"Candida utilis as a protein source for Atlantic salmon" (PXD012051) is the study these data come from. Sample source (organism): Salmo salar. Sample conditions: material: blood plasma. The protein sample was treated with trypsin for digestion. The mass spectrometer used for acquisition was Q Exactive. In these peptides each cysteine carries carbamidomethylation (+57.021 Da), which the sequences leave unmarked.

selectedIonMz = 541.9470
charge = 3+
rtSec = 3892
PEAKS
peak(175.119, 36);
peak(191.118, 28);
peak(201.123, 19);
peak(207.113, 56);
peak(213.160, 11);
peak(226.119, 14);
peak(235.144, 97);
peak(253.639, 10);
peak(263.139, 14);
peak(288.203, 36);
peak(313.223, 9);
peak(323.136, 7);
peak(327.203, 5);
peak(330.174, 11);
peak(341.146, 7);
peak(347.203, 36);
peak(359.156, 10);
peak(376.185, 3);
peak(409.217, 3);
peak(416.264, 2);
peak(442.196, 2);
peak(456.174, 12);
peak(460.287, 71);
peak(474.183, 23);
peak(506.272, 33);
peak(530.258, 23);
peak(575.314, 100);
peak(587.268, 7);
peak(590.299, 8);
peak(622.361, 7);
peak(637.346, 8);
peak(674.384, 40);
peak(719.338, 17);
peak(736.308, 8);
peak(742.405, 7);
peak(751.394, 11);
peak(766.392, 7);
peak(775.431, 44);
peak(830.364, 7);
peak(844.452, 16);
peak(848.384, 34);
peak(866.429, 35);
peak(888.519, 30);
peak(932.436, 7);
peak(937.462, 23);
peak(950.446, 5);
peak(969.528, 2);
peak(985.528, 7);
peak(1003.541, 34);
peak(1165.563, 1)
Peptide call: YVDDKDLTVDITAR
Posterior probability: 0.99
Other candidates: none
Modifications: none; Explained intensity: 57%; Cleavages seen: 9 of 13; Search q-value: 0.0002; Observed mass: 1622.819 Da
Fragment matches: 175.119 -> y(1), 201.123 -> int. TV, 235.144 -> a(2), 263.139 -> b(2), 330.174 -> y(3)-NH3, 347.203 -> y(3), 359.156 -> int. DDK, 460.287 -> y(4), 474.183 -> int. DDKD, 575.314 -> y(5), 674.384 -> y(6), 736.308 -> b(6), 775.431 -> y(7), 888.519 -> y(8), 932.436 -> b(8)-H2O, 950.446 -> b(8), 985.528 -> y(9)-H2O, 1003.541 -> y(9)